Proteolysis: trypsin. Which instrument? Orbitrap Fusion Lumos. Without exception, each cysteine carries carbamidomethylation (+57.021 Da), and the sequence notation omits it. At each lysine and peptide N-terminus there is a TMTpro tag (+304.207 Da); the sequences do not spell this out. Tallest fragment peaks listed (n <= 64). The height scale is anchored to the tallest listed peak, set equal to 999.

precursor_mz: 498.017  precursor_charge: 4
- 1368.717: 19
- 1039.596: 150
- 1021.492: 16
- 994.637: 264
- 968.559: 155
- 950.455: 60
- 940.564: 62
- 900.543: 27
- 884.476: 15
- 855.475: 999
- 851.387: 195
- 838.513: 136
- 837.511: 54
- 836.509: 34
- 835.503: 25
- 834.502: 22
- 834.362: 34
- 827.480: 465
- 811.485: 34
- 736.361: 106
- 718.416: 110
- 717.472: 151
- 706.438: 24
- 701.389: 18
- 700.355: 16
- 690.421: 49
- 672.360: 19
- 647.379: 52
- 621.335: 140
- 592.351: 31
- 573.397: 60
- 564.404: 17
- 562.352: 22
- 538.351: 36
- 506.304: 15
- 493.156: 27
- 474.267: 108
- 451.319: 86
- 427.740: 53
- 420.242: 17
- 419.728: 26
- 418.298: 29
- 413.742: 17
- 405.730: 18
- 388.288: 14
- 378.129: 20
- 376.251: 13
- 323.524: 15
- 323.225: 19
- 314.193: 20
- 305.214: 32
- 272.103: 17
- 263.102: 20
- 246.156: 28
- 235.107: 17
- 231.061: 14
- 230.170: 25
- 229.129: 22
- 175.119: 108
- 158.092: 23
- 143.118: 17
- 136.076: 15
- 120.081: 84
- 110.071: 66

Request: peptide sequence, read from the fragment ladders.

Taking the precursor at m/z 498.017 with its charge of 4+, we get a neutral mass of 1988.039 Da.

The y-ion series, read from the C-terminus, with a start of 19.018 (water plus a proton):
y1 175.119: +156.101 = R
y2 246.156: +71.037 = A
y4 474.267: +228.111 = a gap that fits D + L/I, or E + V, or M + P (order open)
y5 621.335: +147.068 = F
y6 736.361: +115.026 = D
y7 851.387: +115.026 = a mass that would fit D
y8 950.455: +99.068 = V
y9 1021.492: +71.037 = A
The whole peptide (MH+) lies 967.55 above the last y ion, matching residues left unassigned

b series | from N-terminus | start H+ (1.007):
b? 647.379: +646.372 = a gap that fits R + W, after taking off the terminal +304.21 (order open)
b? 718.416: +71.037 = A
b? 855.475: +137.059 = H
b? 968.559: +113.084 = L/I
b? 1039.596: +71.037 = A
b? 1368.717: +329.121 = residues left unassigned

So far the sequence reads [646.372 Da]AHLAV[115.026 Da]DF[228.111 Da]AR, with masses in place of the unread parts. L stands for leucine or isoleucine, which have the same mass.

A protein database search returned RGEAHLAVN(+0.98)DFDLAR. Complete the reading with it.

The gap of 646.372 is (+304.21)-RGE, calculated 646.372.
The gap of 115.026 is N(+0.98), calculated 115.027.
The gap of 228.111 is DL, calculated 228.111.
The peptide's calculated mass is 1988.040 Da.

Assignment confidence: 0.99
Labelled peaks:
  175.119 y1
  246.156 y2
  474.267 y4
  621.335 y5
  736.361 y6
  851.387 y7
  950.455 y8
  1021.492 y9
  647.379 b3
  718.416 b4
  855.475 b5
  968.559 b6
  323.524 b6^3
  1039.596 b7
  1368.717 b10
  158.092 y1-NH3
  229.129 y2-NH3
  834.362 y7-NH3
  701.389 b4-NH3
  419.728 b5-NH3^2
  690.421 a4
  827.480 a5
  940.564 a6
  231.061 internal-N(+0.98)D
  235.107 internal-DF-CO
  263.102 internal-DF
  378.129 internal-N(+0.98)DF
  493.156 internal-N(+0.98)DFD
  110.071 imm(H)
  120.081 imm(F)
  305.214 tag ion